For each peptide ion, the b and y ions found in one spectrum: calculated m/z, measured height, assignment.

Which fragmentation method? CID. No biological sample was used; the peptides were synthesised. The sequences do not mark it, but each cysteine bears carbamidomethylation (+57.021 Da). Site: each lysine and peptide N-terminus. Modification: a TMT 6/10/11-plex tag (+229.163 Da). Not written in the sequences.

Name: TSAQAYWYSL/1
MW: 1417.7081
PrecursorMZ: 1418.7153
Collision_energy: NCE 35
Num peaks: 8
418.250 2 b2
489.287 6 b3
617.346 27 b4
688.383 45 b5
851.446 82 b6
1037.525 82 b7
1200.589 100 b8
1287.621 47 b9

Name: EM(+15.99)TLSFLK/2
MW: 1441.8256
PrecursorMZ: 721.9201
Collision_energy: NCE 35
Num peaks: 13
359.213 63 b1
376.276 100 y1
489.360 69 y2
506.248 17 b2
607.296 33 b3
636.428 51 y3
723.460 9 y4
807.412 25 b5
836.544 63 y5
937.592 48 y6
954.480 26 b6
1067.564 40 b7
1084.627 25 y7

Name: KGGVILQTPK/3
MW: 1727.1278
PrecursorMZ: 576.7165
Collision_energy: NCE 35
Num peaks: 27
237.168 6 y2(2+)
287.692 2 y3(2+)
294.218 1 b1(2+)
322.728 1 b2(2+)
351.239 10 b3(2+)
376.276 55 y1
400.773 43 b4(2+)
457.315 72 b5(2+)
464.805 1 y6(2+)
473.328 100 y2
513.857 69 b6(2+)
514.339 42 y7(2+)
542.850 2 y8(2+)
587.428 5 b1
628.411 87 b8(2+)
644.450 2 b2
676.937 3 b9(2+)
701.471 3 b3
702.435 22 y4
800.539 10 b4
815.519 17 y5
913.624 8 b5
928.603 5 y6
1026.708 7 b6
1027.671 4 y7
1154.766 2 b7
1255.814 2 b8

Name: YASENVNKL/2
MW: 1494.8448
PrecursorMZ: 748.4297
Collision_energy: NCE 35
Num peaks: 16
393.234 31 b1
464.271 22 b2
489.360 11 y2
551.303 14 b3
552.317 2 y8(2+)
603.403 29 y3
680.345 30 b4
682.882 100 b8(2+)
702.471 12 y4
794.388 25 b5
816.514 35 y5
893.457 19 b6
945.557 13 y6
1007.500 14 b7
1032.589 38 y7
1103.626 53 y8